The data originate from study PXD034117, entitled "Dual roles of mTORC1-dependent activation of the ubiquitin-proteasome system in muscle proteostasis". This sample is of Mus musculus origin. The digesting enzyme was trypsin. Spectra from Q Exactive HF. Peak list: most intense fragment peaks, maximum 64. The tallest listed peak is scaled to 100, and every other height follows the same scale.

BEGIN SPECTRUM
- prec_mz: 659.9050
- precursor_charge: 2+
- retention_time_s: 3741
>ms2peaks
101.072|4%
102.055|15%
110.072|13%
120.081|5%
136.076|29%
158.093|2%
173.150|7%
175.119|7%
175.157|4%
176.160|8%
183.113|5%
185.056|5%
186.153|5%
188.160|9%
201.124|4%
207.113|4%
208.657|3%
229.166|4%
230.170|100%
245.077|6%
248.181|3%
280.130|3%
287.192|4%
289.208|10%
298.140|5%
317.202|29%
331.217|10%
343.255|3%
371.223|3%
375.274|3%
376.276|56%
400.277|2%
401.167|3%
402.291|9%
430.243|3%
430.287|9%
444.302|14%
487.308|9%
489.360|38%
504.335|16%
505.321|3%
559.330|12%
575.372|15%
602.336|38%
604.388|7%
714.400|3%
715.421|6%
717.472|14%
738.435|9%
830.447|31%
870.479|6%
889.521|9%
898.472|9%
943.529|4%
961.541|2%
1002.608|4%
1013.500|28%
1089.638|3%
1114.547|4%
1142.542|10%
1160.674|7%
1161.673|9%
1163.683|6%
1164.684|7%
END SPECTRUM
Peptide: [+229.1629]-SIGDLDLK[+229.1629]
Confidence: very high
Close rivals: -
Explained intensity: 52%
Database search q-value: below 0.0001
Fragment assignments:
230.170 → cleaved tag
289.208 → a1
317.202 → b1
376.276 → y1
401.167 → int(GDLD)
402.291 → a2
430.287 → b2
487.308 → b3
489.360 → y2
602.336 → b4
604.388 → y3
715.421 → b5
717.472 → y4
830.447 → b6
889.521 → y6
943.529 → b7
1002.608 → y7